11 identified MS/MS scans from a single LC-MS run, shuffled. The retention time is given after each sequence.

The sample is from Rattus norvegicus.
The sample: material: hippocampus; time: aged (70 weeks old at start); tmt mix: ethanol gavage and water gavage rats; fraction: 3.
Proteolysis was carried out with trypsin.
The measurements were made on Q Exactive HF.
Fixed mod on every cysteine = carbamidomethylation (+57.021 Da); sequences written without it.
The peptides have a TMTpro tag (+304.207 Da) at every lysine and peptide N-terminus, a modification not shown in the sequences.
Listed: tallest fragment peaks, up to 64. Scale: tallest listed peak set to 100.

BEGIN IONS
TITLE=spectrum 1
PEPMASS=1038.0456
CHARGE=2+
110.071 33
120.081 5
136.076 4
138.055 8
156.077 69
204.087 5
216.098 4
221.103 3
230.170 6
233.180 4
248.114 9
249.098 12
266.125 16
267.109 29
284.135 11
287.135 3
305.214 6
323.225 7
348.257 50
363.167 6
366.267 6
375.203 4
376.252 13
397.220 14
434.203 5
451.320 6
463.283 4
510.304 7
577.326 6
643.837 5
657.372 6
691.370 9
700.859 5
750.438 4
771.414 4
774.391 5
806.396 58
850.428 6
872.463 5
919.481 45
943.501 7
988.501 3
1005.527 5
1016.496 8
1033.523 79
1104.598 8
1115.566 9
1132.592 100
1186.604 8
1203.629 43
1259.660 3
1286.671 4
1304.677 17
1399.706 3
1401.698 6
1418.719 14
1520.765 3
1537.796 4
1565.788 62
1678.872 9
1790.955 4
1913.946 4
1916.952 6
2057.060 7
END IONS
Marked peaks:
110.071,imm(H)
120.081,imm(F)
156.077,y(1)
216.098,internal TN
266.125,y(2)-H2O
267.109,y(2)-NH3
284.135,y(2)
287.135,internal ATN
305.214,whole tag
348.257,a(1)
363.167,internal TNF
375.203,internal NFL
376.252,b(1)
397.220,y(3)
434.203,internal ATNF
463.283,b(2)
510.304,y(4)
577.326,b(3)
657.372,y(5)
691.370,b(4)
771.414,y(6)
806.396,b(5)
850.428,y(15)(2+)
872.463,y(7)
919.481,b(6)
943.501,y(8)
1005.527,a(7)
1016.496,b(7)-NH3
1033.523,b(7)
1104.598,a(8)
1115.566,b(8)-NH3
1132.592,b(8)
1186.604,b(9)-NH3
1203.629,b(9)
1286.671,b(10)-H2O
1304.677,b(10)
1401.698,b(11)-NH3
1418.719,b(11)
1537.796,a(12)
1565.788,b(12)
1678.872,b(13)
Peptide call: ASNNDLNVATNFLLQH
Certainty: firm, 99%
tR = 86.0 min

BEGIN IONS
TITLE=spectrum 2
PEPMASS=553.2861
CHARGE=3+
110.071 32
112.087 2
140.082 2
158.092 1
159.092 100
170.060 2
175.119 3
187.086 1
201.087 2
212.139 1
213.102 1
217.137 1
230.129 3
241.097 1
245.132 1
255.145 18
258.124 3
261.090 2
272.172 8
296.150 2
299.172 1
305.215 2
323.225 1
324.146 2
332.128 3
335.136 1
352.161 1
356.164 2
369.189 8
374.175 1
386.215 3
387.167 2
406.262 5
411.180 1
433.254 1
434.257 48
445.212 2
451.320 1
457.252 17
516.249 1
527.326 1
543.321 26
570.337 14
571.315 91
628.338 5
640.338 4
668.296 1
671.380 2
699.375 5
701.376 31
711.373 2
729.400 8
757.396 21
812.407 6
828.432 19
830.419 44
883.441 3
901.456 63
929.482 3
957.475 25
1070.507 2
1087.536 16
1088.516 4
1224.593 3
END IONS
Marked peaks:
110.071,imm(H)
112.087,imm(R-NH3)
158.092,y(1)-NH3
159.092,imm(W)
175.119,y(1)
201.087,internal AE
217.137,internal ML-CO
230.129,internal WA-CO
245.132,internal ML
255.145,y(2)-NH3
258.124,internal WA
261.090,internal EM
272.172,y(2)
296.150,internal HW-CO
299.172,internal LAN
305.215,whole tag
324.146,internal HW
332.128,internal AEM
356.164,internal EML-H2O
369.189,y(3)-NH3
374.175,internal EML
386.215,y(3)
387.167,internal WAE
406.262,a(1)
434.257,b(1)
445.212,internal AEML
457.252,y(4)
543.321,a(2)
570.337,y(5)
571.315,b(2)
701.376,y(6)
729.400,a(3)
757.396,b(3)
812.407,y(7)-H2O
828.432,b(4)
830.419,y(7)
883.441,y(8)-H2O
901.456,y(8)
929.482,a(5)
957.475,b(5)
1070.507,b(6)-H2O
1087.536,y(9)
1088.516,b(6)
1224.593,y(10)
Peptide call: EHWAEMLANPR
Certainty: firm, 99%
tR = 53.6 min

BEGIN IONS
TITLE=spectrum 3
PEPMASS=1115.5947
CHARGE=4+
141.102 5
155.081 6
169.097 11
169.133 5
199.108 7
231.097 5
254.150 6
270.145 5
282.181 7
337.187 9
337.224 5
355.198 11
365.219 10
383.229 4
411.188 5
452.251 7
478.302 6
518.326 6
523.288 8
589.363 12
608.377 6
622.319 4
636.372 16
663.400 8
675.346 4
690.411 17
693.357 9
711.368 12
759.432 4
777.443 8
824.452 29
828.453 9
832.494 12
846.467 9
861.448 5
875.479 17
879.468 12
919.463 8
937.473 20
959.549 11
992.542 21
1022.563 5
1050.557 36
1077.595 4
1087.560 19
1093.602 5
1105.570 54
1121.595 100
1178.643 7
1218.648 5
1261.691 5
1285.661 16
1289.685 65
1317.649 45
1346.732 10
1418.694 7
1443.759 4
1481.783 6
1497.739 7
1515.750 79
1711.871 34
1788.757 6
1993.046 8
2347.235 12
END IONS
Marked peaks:
141.102,internal AP-CO
155.081,internal PG
169.097,internal AP
199.108,internal TP
231.097,y(2)
254.150,internal PGV
270.145,internal TPA
282.181,internal LAP
337.187,internal APAP
355.198,internal GPLS
365.219,internal PGPL
383.229,internal TAIP
411.188,internal PTPD
452.251,internal PGPLS
478.302,internal PALPV
518.326,b(3)
523.288,internal PGVTPA
589.363,b(4)
663.400,y(3)
690.411,b(5)
759.432,b(6)-H2O
777.443,b(6)
875.479,internal PESEK
879.468,y(5)
919.463,b(7)-H2O
937.473,b(7)
1022.563,a(8)
1050.557,b(8)
1087.560,y(7)-H2O
1093.602,a(9)
1105.570,y(7)
1121.595,b(9)
1218.648,b(10)
1261.691,a(11)
1289.685,b(11)
1317.649,y(9)
1418.694,y(10)
1443.759,b(13)
1497.739,y(11)-H2O
1515.750,y(11)
1711.871,y(13)
1993.046,y(16)
2347.235,y(20)
Peptide call: GGVATSCLAPAPGPLSSTAIPGVTPALPVPTPDPESEKPD
Certainty: firm, 99%
tR = 97.9 min

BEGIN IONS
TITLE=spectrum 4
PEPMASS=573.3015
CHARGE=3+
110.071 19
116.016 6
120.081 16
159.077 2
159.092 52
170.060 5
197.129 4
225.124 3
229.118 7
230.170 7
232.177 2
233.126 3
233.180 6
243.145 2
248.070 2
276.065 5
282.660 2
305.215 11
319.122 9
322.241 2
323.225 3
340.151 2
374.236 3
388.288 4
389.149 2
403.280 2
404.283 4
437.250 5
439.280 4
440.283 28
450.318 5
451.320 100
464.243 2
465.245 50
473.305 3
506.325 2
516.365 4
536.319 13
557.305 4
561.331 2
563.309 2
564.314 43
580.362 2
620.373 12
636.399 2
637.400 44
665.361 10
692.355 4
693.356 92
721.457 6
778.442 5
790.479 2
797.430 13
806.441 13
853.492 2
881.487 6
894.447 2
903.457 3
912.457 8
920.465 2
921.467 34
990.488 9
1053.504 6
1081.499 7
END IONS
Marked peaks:
159.092,imm(W)
229.118,internal VE
248.070,internal DC-CO
276.065,internal DC
305.215,whole tag
389.149,internal LDC
437.250,a(1)
451.320,y(1)
465.245,b(1)
536.319,a(2)
564.314,b(2)
620.373,y(2)-NH3
637.400,y(2)
665.361,a(3)
693.356,b(3)
778.442,a(4)
797.430,y(3)
806.441,b(4)
894.447,y(4)-H2O
903.457,b(5)-H2O
912.457,y(4)
921.467,b(5)
1053.504,a(6)
1081.499,b(6)
Peptide call: CVELDCWK
Certainty: firm, 99%
tR = 68.0 min

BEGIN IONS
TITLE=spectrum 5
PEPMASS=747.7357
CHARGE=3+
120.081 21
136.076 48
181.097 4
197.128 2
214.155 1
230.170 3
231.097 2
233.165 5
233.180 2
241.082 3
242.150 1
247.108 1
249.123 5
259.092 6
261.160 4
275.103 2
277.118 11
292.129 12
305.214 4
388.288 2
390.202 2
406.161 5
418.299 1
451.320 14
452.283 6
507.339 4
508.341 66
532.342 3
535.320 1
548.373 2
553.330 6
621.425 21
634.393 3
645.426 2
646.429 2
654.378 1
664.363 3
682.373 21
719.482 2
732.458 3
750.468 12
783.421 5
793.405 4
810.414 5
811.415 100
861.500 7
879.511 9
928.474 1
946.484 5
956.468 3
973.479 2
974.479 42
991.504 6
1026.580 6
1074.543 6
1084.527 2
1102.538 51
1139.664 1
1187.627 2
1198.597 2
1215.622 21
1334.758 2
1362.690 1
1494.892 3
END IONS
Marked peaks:
120.081,imm(F)
136.076,imm(Y)
214.155,internal QL-CO
231.097,internal TE
233.165,internal LF-CO
241.082,internal EE-H2O
242.150,internal QL
249.123,internal FE-CO
259.092,internal EE
261.160,internal LF
277.118,internal FE
292.129,internal YQ
305.214,whole tag
390.202,internal LFE
406.161,internal FEE
451.320,y(1)
452.283,b(1)
508.341,y(2)
535.320,b(2)-H2O
553.330,b(2)
621.425,y(3)
654.378,a(3)
664.363,b(3)-H2O
682.373,b(3)
732.458,y(4)-H2O
750.468,y(4)
783.421,a(4)
793.405,b(4)-H2O
811.415,b(4)
861.500,y(5)-H2O
879.511,y(5)
946.484,a(5)
956.468,b(5)-H2O
974.479,b(5)
1026.580,y(6)
1074.543,a(6)
1084.527,b(6)-H2O
1102.538,b(6)
1139.664,y(7)
1187.627,a(7)
1198.597,b(7)-NH3
1215.622,b(7)
1362.690,b(8)
Peptide call: FTEEYQLFEELGK
Certainty: firm, 99%
tR = 94.7 min

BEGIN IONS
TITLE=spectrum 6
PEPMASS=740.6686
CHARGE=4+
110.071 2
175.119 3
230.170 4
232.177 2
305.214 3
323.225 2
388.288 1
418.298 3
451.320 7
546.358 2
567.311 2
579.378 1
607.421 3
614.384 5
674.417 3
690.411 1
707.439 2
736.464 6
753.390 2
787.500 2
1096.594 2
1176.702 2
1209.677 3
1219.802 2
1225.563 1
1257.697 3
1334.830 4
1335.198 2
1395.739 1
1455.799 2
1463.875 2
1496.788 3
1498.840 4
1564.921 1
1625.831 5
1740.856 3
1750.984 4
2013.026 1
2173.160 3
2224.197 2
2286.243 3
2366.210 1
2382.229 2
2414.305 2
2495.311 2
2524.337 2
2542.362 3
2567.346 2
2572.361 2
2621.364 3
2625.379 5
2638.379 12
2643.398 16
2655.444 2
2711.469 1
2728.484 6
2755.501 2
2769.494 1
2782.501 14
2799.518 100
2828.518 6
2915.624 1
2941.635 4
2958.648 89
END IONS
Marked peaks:
175.119,y(1)
305.214,whole tag
418.298,b(1)
546.358,b(2)
607.421,y(2)
674.417,b(3)
736.464,y(3)
787.500,b(4)
1096.594,y(7)
1209.677,y(8)
1219.802,b(5)
1334.830,b(6)
1395.739,y(10)
1463.875,b(7)
1496.788,y(11)
1564.921,b(8)
1625.831,y(12)
1740.856,y(13)
1750.984,b(10)
2173.160,y(14)
2224.197,b(15)
2286.243,y(15)
2414.305,y(16)
2524.337,y(17)-H2O
2542.362,y(17)
Peptide call: LQQLKDETGELSSADEKR
Certainty: firm, 99%
tR = 59.6 min

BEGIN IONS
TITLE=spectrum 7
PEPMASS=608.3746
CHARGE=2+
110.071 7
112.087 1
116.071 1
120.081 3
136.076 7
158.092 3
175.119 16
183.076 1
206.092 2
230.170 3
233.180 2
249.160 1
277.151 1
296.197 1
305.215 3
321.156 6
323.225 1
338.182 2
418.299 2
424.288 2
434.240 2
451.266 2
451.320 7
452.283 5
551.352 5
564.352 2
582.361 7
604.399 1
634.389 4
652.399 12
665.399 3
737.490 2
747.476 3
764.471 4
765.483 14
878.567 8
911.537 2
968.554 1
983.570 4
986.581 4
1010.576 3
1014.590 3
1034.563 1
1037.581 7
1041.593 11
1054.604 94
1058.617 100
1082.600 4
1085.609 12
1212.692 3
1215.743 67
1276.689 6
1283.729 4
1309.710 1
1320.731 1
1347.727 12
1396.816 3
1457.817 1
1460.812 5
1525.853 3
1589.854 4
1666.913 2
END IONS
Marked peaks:
112.087,imm(R-NH3)
120.081,imm(F)
136.076,imm(Y)
158.092,y(1)-NH3
175.119,y(1)
305.215,whole tag
321.156,y(2)-NH3
338.182,y(2)
424.288,a(1)
434.240,y(3)-NH3
451.266,y(3)
452.283,b(1)
551.352,b(2)
564.352,y(4)
634.389,b(3)-H2O
652.399,b(3)
665.399,y(5)
737.490,a(4)
747.476,b(4)-H2O
764.471,y(6)
765.483,b(4)
878.567,b(5)
1215.743,p
Peptide call: FVTLLYR
Certainty: firm, 99%
tR = 81.1 min

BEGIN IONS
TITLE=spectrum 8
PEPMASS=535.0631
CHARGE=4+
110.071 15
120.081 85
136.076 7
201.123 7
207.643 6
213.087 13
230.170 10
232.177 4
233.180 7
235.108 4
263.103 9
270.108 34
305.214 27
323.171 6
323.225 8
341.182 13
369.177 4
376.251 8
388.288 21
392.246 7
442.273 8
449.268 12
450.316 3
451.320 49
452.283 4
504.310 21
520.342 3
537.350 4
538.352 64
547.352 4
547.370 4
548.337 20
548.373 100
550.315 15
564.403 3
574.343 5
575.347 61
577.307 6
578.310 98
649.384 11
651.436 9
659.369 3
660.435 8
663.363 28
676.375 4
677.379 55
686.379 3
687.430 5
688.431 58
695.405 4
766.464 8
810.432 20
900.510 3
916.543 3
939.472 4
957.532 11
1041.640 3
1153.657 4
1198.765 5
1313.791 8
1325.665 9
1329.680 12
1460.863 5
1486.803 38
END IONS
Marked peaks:
120.081,imm(F)
201.123,internal LS
235.108,internal FD-CO
263.103,internal FD
305.214,whole tag
392.246,b(1)
449.268,b(2)
451.320,y(1)
520.342,y(2)-H2O
538.352,y(2)
548.337,internal DK
550.315,a(3)
578.310,b(3)
649.384,a(4)
651.436,y(3)
659.369,b(4)-H2O
663.363,internal DKD
677.379,b(4)
695.405,internal FDK
766.464,y(4)
810.432,internal FDKD
939.472,b(6)
1198.765,y(5)
1313.791,y(6)
1460.863,y(7)
1486.803,b(8)
Peptide call: SGEVFDKDLSK
Certainty: firm, 99%
tR = 55.2 min

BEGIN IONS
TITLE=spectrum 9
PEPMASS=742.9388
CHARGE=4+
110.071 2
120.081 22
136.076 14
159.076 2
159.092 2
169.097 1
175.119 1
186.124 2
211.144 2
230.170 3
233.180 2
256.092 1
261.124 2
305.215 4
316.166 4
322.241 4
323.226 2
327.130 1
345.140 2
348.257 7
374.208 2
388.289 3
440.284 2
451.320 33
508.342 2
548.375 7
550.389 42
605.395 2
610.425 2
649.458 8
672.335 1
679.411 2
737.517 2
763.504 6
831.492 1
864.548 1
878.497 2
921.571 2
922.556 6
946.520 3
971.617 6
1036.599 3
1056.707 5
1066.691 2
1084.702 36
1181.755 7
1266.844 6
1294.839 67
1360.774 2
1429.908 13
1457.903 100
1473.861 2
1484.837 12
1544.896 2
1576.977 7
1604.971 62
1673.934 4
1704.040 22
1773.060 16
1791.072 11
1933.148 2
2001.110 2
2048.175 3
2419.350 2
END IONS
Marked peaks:
120.081,imm(F)
136.076,imm(Y)
159.076,internal SA
211.144,internal LP
305.215,whole tag
345.140,internal SAAD
374.208,internal PLY
451.320,y(1)
550.389,y(2)
649.458,y(3)
737.517,b(1)
763.504,y(4)
864.548,y(5)
921.571,y(6)
922.556,b(11)-H2O(2+)
971.617,b(3)
1036.599,y(7)
1056.707,a(4)
1066.691,b(4)-H2O
1084.702,b(4)
1181.755,b(5)
1266.844,a(6)
1294.839,b(6)
1429.908,a(7)
1457.903,b(7)
1576.977,a(8)
1604.971,b(8)
1704.040,b(9)
1773.060,b(10)-H2O
1791.072,b(10)
1933.148,b(12)
2048.175,b(13)
2419.350,b(17)
Peptide call: KFSLPLYFVSAADGTNVVK
Certainty: firm, 99%
tR = 92.0 min

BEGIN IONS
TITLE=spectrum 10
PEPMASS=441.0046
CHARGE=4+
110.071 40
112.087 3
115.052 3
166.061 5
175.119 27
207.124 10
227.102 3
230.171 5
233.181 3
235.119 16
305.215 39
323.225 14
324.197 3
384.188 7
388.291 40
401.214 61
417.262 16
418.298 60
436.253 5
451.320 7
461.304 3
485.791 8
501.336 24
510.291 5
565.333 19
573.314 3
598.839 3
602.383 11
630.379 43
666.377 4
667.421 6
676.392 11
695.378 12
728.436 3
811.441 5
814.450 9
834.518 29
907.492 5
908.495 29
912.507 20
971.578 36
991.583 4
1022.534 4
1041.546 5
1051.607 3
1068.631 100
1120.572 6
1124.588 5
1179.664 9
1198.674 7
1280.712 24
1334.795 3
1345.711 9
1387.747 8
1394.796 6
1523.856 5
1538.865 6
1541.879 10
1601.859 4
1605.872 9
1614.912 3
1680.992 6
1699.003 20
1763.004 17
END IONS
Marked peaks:
110.071,imm(H)
112.087,imm(R-NH3)
175.119,y(1)
305.215,whole tag
324.197,y(5)(3+)
384.188,y(3)-NH3
401.214,y(3)
417.262,y(4)(2+)
418.298,b(1)
485.791,y(5)(2+)
501.336,b(2)-CH4SO
565.333,b(2)
598.839,y(7)(2+)
630.379,b(3)-CH4SO
666.377,a(3)
667.421,internal PHK
Peptide call: LM[Oxidation]EPHKPER
Certainty: firm, 99%
tR = 29.7 min

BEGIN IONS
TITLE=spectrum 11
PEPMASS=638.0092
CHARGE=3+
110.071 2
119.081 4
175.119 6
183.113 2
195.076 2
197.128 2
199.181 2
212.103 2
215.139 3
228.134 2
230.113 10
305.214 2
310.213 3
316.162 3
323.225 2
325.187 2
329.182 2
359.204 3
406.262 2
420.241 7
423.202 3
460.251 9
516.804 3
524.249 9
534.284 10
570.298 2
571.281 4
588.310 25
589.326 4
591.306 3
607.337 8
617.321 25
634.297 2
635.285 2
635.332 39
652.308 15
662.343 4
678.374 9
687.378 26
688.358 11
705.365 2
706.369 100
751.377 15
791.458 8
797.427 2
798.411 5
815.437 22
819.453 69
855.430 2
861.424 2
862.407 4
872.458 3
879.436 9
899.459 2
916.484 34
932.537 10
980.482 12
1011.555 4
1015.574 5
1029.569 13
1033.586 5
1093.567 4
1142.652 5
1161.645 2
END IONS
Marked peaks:
175.119,y(1)
197.128,internal LT-H2O
212.103,y(3)(2+)
215.139,internal LT
228.134,internal QV
230.113,internal TQ
305.214,whole tag
329.182,internal TQV
359.204,y(3)-CH4SO
420.241,b(1)
423.202,y(3)
460.251,y(12)(3+)
524.249,y(4)
534.284,b(2)
588.310,y(5)-CH4SO
607.337,a(3)
617.321,b(3)-H2O
634.297,y(5)-H2O
635.285,y(5)-NH3
635.332,b(3)
652.308,y(5)
678.374,a(4)
687.378,y(6)-CH4SO
688.358,b(4)-H2O
706.369,b(4)
751.377,y(6)
791.458,a(5)
815.437,y(7)-CH4SO
819.453,b(5)
861.424,y(7)-H2O
862.407,y(7)-NH3
879.436,y(7)
916.484,y(8)-CH4SO
932.537,b(6)
980.482,y(8)
1015.574,b(7)-H2O
1029.569,y(9)-CH4SO
1033.586,b(7)
1093.567,y(9)
1142.652,y(10)-CH4SO
1161.645,b(8)
Peptide call: DNTALLTQVQTTM[Oxidation]R
Certainty: firm, 99%
tR = 55.8 min